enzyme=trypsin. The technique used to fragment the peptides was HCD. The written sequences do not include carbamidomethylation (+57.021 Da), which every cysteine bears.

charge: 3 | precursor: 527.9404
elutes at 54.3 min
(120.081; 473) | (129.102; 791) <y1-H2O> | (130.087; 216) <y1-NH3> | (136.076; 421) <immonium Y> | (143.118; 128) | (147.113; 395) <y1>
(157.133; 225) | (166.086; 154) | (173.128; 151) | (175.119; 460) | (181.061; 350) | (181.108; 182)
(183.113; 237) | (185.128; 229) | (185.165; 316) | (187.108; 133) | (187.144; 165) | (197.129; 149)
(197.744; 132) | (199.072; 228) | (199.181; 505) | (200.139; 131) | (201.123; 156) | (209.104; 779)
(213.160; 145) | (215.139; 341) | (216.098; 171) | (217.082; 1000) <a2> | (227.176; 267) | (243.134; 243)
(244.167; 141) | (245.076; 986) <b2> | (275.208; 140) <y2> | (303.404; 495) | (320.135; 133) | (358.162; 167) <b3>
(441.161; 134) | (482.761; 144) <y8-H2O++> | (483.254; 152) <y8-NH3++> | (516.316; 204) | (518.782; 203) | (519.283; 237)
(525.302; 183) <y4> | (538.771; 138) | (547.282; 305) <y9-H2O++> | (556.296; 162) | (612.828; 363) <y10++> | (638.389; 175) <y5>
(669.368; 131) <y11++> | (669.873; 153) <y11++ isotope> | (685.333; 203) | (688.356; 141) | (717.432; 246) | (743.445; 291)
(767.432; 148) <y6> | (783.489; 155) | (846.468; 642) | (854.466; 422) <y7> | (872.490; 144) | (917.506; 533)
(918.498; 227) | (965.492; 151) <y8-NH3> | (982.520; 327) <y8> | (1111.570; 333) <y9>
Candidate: DEIIEQSELSYKK (confidence 99%)
Error: +3.8 ppm
Bonds covered: 10 of 12
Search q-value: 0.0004
Precursor neutral mass: 1580.799 Da
Stretches of unproven order: D1-E2, S10-Y11